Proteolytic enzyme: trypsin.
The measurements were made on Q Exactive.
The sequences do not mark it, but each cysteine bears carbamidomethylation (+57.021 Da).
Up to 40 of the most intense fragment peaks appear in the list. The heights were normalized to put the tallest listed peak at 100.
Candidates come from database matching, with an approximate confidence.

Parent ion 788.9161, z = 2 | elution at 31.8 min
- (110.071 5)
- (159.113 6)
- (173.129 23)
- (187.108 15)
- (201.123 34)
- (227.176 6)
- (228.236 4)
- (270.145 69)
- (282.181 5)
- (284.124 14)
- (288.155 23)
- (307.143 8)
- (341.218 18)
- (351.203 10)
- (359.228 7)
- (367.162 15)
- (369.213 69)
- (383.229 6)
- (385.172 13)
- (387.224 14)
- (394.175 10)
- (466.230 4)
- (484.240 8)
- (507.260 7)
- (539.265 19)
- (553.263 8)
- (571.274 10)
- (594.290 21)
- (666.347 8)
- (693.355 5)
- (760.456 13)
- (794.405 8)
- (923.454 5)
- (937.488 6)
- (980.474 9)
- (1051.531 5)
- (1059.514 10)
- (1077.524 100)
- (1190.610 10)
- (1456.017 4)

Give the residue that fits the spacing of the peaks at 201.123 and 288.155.
Gap: 87.032 | Match: serine (S) | Residue mass: 87.032

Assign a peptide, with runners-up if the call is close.
SLSVIPGETVSISCK (prob. 0.99)

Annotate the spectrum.
y2 at 307.143; y3 at 394.175; y4 at 507.260; y5 at 594.290; y6 at 693.355; y7 at 794.405; y8 at 923.454; y9 at 980.474; y10 at 1077.524; y10++ at 539.265; y11 at 1190.610; b2 at 201.123; b3 at 288.155; b4 at 387.224; y10-H2O at 1059.514; b3-H2O at 270.145; b4-H2O at 369.213; a2 at 173.129; a4 at 359.228; internal SV-CO at 159.113; internal SV at 187.108; internal PGE at 284.124; internal PGET at 385.172; internal PGETV at 484.240; internal PGETVS at 571.274

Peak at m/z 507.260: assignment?
Assignment for m/z 507.260: y4, i.e. the last 4 residues (ISCK), charge 1+.

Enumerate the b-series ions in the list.
b2, b3 and b4.